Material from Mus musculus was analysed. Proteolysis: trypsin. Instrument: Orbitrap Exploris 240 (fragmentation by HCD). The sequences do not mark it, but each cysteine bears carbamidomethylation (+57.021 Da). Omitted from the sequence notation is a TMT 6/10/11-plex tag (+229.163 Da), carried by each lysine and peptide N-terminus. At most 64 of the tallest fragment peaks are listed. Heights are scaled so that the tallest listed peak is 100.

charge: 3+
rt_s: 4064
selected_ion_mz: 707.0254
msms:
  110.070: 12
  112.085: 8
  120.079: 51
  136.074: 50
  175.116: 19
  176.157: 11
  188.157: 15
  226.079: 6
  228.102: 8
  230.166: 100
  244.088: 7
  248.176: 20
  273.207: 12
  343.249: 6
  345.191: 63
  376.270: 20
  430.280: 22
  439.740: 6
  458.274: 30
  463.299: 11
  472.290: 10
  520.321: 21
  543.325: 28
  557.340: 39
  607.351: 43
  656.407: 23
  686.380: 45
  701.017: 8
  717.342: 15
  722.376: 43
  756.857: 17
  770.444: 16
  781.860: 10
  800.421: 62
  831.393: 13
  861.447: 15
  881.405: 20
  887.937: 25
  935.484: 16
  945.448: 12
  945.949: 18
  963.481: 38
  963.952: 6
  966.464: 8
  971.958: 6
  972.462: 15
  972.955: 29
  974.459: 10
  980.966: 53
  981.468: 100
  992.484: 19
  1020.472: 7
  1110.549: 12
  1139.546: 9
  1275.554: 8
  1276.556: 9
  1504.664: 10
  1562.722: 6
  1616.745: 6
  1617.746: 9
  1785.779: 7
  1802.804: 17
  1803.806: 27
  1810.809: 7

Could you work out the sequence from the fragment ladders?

Precursor m/z 707.0254 at 3+ works out to 2118.054 Da neutral mass.

y-ion series, C-terminus onward, starting at 19.018 (water plus a proton):
y1 376.270: +357.252 = K(+229.16)
y2 463.299: +87.029 = S
y3 520.321: +57.022 = G
y4 607.351: +87.030 = S
y5 722.376: +115.025 = D
y ion 1562.722: +840.346 = a stretch of undetermined residues
Step from the final y ion to the whole peptide (MH+): 556.34 = a stretch of undetermined residues

b ions: N-terminus first, starting mass one proton (1.007):
b1 345.191: +344.184 = D with the terminal +229.16
b2 458.274: +113.083 = L/I
b3 557.340: +99.066 = V
b4 686.380: +129.040 = E
b5 800.421: +114.041 = N
b6 963.481: +163.060 = Y
b7 1110.549: +147.068 = F

Between the cleavages of b 1110.549 and y 722.376, by the precursor mass: 287.14 = perhaps M + R, or T + W (order unknown)

Combined: DLVENYF{287.14}DSGSK. These steps give only the mass of each gap. L = Leu or Ile.

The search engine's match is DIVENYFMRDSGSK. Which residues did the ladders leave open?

MR accounts for the 287.14 gap (calc. 287.142).
The peptide's calculated mass is 2118.082 Da.

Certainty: 99%
Fragment assignments: intact tag = 230.166, b1 = 345.191, b5 = 800.421, imm F = 120.079, imm Y = 136.074, b4 = 686.380, y4 = 607.351, y5 = 722.376, b3 = 557.340, b6 = 963.481, b2 = 458.274, y13^2+ = 887.937, a2 = 430.280, y3 = 520.321, y1 = 376.270, y7-17 = 992.484, b10^2+ = 756.857, a6 = 935.484, y10^2+ = 717.342, y6-17 = 861.447, y12^2+ = 831.393, b7 = 1110.549, y2 = 463.299, y11^2+ = 781.860, y8-17 = 1139.546, prec-18^3+ = 701.017, imm R-17 = 112.085, int EN = 244.088, int EN-18 = 226.079, y6^2+ = 439.740, y11 = 1562.722